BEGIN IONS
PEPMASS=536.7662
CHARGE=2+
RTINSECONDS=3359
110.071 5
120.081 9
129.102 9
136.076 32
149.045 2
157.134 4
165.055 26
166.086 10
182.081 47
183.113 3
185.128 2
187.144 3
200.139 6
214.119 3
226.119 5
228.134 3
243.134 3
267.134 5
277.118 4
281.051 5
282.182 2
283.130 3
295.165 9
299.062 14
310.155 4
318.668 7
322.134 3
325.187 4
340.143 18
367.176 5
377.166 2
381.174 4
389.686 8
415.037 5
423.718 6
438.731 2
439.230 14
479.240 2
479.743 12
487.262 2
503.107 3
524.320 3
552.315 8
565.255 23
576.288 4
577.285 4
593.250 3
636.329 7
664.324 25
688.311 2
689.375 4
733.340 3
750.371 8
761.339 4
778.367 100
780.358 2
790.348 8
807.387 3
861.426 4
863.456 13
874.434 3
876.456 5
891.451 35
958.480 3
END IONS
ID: AMHPQVNIY (99%)
Mods: none
Chemical formula: C48H73N13O13S
Error: +0.6 ppm
Explained intensity: 66%
Bonds covered: 6 of 8
Protein's organism: Homo sapiens
Observed mass: 1071.518 Da
Peak assignments: 182.081 [y(1)], 295.165 [y(2)], 636.329 [y(5)], 340.143 [b(3)], 565.255 [b(5)], 283.130 [b(5)^2], 664.324 [b(6)], 778.367 [b(7)], 389.686 [b(7)^2], 891.451 [b(8)], 322.134 [b(3)-H2O], 761.339 [b(7)-NH3], 381.174 [b(7)-NH3^2], 750.371 [a(7)], 863.456 [a(8)], 200.139 [int QV-CO], 214.119 [int VN], 226.119 [int PQ], 228.134 [int QV], 325.187 [int PQV], 439.230 [int PQVN], 552.315 [int PQVNI], 110.071 [imm. H], 136.076 [imm. Y]

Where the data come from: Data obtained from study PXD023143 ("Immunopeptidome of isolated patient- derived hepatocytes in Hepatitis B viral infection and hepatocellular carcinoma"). This sample is of Homo sapiens origin. No enzymatic digestion preceded the measurement of these peptides. Note that the data were acquired on Orbitrap Fusion Lumos with HCD fragmentation.